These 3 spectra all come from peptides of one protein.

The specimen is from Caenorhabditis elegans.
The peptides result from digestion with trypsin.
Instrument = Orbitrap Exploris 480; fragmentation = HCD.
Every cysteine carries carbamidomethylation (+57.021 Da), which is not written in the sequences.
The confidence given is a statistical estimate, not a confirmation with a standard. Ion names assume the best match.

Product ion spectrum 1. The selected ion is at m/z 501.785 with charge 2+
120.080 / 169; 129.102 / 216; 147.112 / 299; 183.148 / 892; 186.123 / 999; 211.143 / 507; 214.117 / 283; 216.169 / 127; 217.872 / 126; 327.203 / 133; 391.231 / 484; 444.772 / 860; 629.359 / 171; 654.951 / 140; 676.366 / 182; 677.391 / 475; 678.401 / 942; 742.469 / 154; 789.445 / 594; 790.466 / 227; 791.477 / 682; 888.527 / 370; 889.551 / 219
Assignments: 147.112: y1 +K | 391.231: y3 +PF | 676.366: y6 +LGD | 789.445: y7 +L | 888.527: y8 +V | 444.772: y8(2+) | 214.117: b2 +NV | 327.203: b3 +L | 129.102: y1-H2O | 186.123: a2 | 120.080: imm F
Suggested sequence: NVLLGDPFK, probability 99%

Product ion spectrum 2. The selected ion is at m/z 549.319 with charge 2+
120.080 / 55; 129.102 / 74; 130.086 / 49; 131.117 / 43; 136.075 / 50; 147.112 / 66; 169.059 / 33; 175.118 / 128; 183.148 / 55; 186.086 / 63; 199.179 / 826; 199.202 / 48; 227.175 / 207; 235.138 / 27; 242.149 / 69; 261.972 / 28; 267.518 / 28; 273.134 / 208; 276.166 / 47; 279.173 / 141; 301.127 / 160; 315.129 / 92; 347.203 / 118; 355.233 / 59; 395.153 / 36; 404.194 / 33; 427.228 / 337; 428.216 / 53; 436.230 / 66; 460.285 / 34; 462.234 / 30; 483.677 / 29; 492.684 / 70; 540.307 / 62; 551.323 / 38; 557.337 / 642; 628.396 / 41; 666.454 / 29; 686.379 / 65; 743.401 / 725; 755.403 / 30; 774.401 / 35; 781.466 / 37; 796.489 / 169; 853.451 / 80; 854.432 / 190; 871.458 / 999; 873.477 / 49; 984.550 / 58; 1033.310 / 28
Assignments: 175.118: y1 +R | 276.166: y2 +T | 347.203: y3 +A | 460.285: y4 +I | 557.337: y5 +P | 279.173: y5(2+) | 686.379: y6 +E | 743.401: y7 +G | 871.458: y8 +Q | 436.230: y8(2+) | 984.550: y9 +I | 227.175: b2 +II | 355.233: b3 +Q | 853.451: y8-H2O | 854.432: y8-NH3 | 427.228: y8-H2O(2+) | 199.179: a2 | 540.307: parent-H2O(2+) | 186.086: int QG | 242.149: int IQ | 315.129: int QGE
Suggested sequence: IIQGEPIATR, probability 99%

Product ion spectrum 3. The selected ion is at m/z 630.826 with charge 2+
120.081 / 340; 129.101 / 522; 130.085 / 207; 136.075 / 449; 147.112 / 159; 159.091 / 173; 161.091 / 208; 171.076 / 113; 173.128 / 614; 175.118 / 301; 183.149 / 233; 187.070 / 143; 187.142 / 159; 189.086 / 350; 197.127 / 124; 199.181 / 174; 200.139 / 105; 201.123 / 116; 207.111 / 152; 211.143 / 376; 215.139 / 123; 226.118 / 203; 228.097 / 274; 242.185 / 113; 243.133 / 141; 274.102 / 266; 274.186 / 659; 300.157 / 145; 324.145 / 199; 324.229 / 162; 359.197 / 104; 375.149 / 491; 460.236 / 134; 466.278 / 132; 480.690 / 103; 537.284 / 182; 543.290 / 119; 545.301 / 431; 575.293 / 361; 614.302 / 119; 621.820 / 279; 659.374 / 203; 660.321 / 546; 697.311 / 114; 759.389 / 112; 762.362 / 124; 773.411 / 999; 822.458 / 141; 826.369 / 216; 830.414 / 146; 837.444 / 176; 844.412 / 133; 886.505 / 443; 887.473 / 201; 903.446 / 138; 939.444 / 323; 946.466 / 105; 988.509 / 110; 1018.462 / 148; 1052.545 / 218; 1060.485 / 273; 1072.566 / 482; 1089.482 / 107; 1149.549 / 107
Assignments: 175.118: y1 +R | 274.186: y2 +V | 545.301: y5 +GVD | 773.411: y7 +ID | 1072.566: y10 +GEI | 189.086: b2 +TS | 375.149: b4 +GE | 171.076: b2-H2O | 228.097: b3-H2O | 161.091: a2 | 621.820: parent-H2O(2+) | 274.102: int SGE
Suggested sequence: TSGEIIDGVDVR, probability 99%

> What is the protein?
Leukocyte cell-derived chemotaxin-2 homolog (lect-2, Q21241).

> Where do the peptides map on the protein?
TSGEIIDGVDVR (54-65), NVLLGDPFK (186-194), IIQGEPIATR (286-295).

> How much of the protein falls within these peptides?
covered=31; length=335 residues; coverage=9%